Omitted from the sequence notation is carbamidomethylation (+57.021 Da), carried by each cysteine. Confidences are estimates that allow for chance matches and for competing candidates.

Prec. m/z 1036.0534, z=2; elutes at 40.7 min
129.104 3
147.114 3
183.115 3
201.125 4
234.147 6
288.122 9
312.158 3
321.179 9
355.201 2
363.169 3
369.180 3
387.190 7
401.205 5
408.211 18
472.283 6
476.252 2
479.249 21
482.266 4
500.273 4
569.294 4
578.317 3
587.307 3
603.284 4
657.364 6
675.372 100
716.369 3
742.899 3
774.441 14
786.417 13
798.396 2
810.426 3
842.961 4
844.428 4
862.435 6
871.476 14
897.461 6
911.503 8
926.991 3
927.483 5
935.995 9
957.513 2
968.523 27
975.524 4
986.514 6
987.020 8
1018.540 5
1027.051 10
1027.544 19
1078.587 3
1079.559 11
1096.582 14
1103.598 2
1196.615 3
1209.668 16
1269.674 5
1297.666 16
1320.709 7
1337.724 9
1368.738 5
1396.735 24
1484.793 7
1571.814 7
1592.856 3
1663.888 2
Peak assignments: 129.10 [y1-H2O] | 147.11 [y1] | 183.12 [b2-H2O] | 201.13 [b2] | 234.15 [y2] | 288.12 [internal TEG] | 312.16 [b3-H2O] | 321.18 [y3] | 355.20 [internal PVAS] | 363.17 [internal SFQ] | 369.18 [b4-H2O] | 387.19 [b4] | 401.21 [internal TEGL] | 408.21 [y4] | 472.28 [a5] | 476.25 [y10-NH3 2+] | 479.25 [y5] | 482.27 [b5-H2O] | 500.27 [b5] | 569.29 [b6-H2O] | 578.32 [y6] | 587.31 [b6] | 657.36 [y7-H2O] | 675.37 [y7] | 716.37 [b7-H2O] | 742.90 [y14 2+] | 774.44 [y8] | 786.42 [y15 2+] | 842.96 [y16 2+] | 844.43 [b8-H2O] | 862.44 [b8] | 871.48 [y17 2+] | 911.50 [y9] | 926.99 [y18-H2O 2+] | 927.48 [y18-NH3 2+] | 936.00 [y18 2+] | 957.51 [b9-H2O] | 968.52 [y10] | 975.52 [b9] | 986.51 [y19 2+] | 987.02 [y19 2+ M+1] | 1027.05 [p-H2O 2+] | 1027.54 [p-NH3 2+] | 1079.56 [y11-NH3] | 1096.58 [y11] | 1209.67 [y12] | 1269.67 [a12] | 1297.67 [b12] | 1320.71 [y13-NH3] | 1337.72 [y13] | 1368.74 [a13] | 1396.74 [b13] | 1484.79 [y14] | 1571.81 [y15] | 1592.86 [b15] | 1663.89 [b16]
Candidate: VTEGLSFQLQGHVPVASSSK, confident, 99%
Formula: C91H147N25O30 | Calculated mass: 2070.0746 Da | Precursor mass error: +8.5 ppm | Backbone bonds with an ion: 19 of 19 | Measured neutral mass: 2070.092 Da | Order not shown by the fragments: none

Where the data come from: Origin (species): Homo sapiens. Note that fragmentation was by HCD.